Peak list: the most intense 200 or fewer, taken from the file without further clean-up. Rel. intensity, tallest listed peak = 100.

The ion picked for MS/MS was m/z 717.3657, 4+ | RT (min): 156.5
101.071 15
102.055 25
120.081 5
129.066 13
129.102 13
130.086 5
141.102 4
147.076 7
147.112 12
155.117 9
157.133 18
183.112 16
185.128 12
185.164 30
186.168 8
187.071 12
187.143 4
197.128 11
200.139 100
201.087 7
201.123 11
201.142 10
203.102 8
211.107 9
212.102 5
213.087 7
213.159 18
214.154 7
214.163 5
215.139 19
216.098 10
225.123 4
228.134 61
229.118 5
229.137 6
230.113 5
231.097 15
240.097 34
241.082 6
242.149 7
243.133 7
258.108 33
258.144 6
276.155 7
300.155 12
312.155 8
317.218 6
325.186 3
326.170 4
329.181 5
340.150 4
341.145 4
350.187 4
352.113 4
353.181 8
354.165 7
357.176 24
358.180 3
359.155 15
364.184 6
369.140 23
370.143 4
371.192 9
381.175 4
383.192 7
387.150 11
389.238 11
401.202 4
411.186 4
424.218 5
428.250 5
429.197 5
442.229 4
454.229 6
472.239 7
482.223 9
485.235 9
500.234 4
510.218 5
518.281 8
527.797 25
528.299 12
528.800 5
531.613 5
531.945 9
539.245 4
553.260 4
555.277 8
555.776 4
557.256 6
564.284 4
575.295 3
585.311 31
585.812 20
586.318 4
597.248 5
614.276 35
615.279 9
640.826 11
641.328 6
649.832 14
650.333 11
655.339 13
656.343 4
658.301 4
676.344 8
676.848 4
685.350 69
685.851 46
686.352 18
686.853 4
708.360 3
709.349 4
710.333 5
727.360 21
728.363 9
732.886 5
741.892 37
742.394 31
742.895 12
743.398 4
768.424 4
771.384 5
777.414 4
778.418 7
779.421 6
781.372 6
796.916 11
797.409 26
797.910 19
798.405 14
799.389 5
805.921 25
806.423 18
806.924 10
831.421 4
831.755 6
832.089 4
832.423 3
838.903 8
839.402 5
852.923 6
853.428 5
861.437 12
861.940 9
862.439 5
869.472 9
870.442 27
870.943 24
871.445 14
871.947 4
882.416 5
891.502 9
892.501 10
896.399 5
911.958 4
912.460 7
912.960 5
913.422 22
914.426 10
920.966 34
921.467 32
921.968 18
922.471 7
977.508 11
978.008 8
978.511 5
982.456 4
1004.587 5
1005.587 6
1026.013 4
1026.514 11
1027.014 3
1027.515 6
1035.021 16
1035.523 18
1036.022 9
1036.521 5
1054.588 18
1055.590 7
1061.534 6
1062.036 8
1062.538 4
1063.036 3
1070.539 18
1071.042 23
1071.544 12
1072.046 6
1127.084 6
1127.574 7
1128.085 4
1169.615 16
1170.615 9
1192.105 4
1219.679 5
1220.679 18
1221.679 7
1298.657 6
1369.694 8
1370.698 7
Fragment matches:
101.071 imm. Q
102.055 imm. E
129.102 y1-H2O
130.086 y1-NH3
147.112 y1
157.133 internal-IA-CO
185.128 internal-IA
187.071 internal-AD
187.143 internal-LT-CO
197.128 internal-LT-H2O
200.139 a2
201.087 internal-AE
201.123 internal-DL-CO
201.142 a2 isotope
203.102 internal-TE-CO
211.107 b2-NH3
213.087 internal-TE-H2O
214.154 internal-QI-CO
215.139 internal-LT
225.123 internal-LE-H2O
228.134 b2
229.118 internal-DL
229.137 b2 isotope
230.113 internal-EQ-CO
231.097 internal-TE
240.097 internal-EQ-H2O
242.149 internal-QI
243.133 internal-LE
258.108 internal-EQ
258.144 y2-H2O
276.155 y2
300.155 internal-IAD
329.181 a3
340.150 b3-NH3
341.145 internal-TEQ-H2O
353.181 internal-LEQ-H2O
357.176 b3
358.180 b3 isotope
359.155 internal-TEQ
369.140 internal-EQE-H2O
370.143 internal-EQE-H2O isotope
371.192 internal-LEQ
387.150 internal-EQE
389.238 y3
401.202 internal-ADLT
429.197 internal-EIAD
442.229 internal-QEIA
472.239 internal-LTEQ
485.235 b4
500.234 internal-LEQE
518.281 y4
527.797 y9^2
528.299 y9^2 isotope
528.800 y9^2 2nd isotope
585.311 y10^2
585.812 y10^2 isotope
586.318 y10^2 2nd isotope
597.248 b5-NH3
614.276 b5
615.279 b5 isotope
640.826 y11-H2O^2
641.328 y11-H2O^2 isotope
649.832 y11^2
650.333 y11^2 isotope
655.339 y5
656.343 y5 isotope
676.344 y12-H2O^2
676.848 y12-H2O^2 isotope
685.350 y12^2
685.851 y12^2 isotope
686.352 y12^2 2nd isotope
686.853 y12^2 3rd isotope
709.349 b6-H2O
710.333 b6-NH3
727.360 b6
728.363 b6 isotope
732.886 y13-H2O^2
741.892 y13^2
742.394 y13^2 isotope
742.895 y13^2 2nd isotope
743.398 y13^2 3rd isotope
768.424 y6
781.372 b7-NH3
796.916 y14-H2O^2
797.409 y14-NH3^2
797.910 y14-NH3^2 isotope
798.405 y14-NH3^2 2nd isotope
805.921 y14^2
806.423 y14^2 isotope
806.924 y14^2 2nd isotope
861.437 y15-H2O^2
861.940 y15-H2O^2 isotope
862.439 y15-H2O^2 2nd isotope
869.472 y7
870.442 y15^2
870.943 y15^2 isotope
871.445 y15^2 2nd isotope
871.947 y15^2 3rd isotope
896.399 b8-NH3
911.958 y16-H2O^2
912.460 y16-NH3^2
912.960 y16-NH3^2 isotope
913.422 b8
914.426 b8 isotope
920.966 y16^2
921.467 y16^2 isotope
921.968 y16^2 2nd isotope
922.471 y16^2 3rd isotope
977.508 y17^2
978.008 y17^2 isotope
978.511 y17^2 2nd isotope
1026.013 y18-H2O^2
1026.514 b9
1027.515 b9 isotope
1035.021 y18^2
1035.523 y18^2 isotope
1036.022 y18^2 2nd isotope
1036.521 y18^2 3rd isotope
1054.588 y9
1055.590 y9 isotope
1061.534 y19-H2O^2
1062.036 y19-H2O^2 isotope
1062.538 y19-H2O^2 2nd isotope
1063.036 y19-H2O^2 3rd isotope
1070.539 y19^2
1071.042 y19^2 isotope
1071.544 y19^2 2nd isotope
1072.046 y19^2 3rd isotope
1127.084 y20^2
1169.615 y10
1170.615 y10 isotope
1298.657 y11
1369.694 y12
1370.698 y12 isotope
Candidate: NLEQEIADLTEQIAEN(deam)GKTIHELEK [firm, 99%]
Molecular formula: C122H200N32O47; Monoisotopic mass: 2865.4244 Da; Precursor error: +3.3 ppm; Matched intensity: 81%; Protein: Myosin-3 (MYH3, P11055); Species: Homo sapiens

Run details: This one is from Homo sapiens. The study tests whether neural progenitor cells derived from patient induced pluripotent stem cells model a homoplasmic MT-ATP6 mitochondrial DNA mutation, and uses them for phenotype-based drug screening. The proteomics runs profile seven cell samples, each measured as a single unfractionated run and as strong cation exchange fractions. Protein cleavage by trypsin. The method of fragmentation was HCD.